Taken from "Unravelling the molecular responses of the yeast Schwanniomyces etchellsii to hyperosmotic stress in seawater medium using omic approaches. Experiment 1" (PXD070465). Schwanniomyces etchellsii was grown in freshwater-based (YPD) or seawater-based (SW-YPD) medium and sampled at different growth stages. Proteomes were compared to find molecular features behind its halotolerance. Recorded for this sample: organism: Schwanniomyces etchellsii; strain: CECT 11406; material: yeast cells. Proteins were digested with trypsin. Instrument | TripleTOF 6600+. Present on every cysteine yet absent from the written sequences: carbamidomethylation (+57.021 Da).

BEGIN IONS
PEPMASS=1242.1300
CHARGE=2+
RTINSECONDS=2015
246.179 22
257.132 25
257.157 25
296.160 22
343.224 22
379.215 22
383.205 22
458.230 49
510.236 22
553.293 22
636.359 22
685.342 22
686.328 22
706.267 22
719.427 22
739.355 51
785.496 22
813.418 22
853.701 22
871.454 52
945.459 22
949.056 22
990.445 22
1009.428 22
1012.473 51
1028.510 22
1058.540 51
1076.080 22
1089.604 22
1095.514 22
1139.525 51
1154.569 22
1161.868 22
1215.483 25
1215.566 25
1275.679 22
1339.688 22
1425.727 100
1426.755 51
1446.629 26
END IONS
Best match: AGSIEISDTALSSLQGLTNYDTVK (prob. 60%)
Neutral mass: 2482.245 Da
Peak labels:
  1425.727 y13
  739.355 y6
  1058.540 b11
  458.230 b5
  246.179 y2
  553.293 b6-H2O
  945.459 b10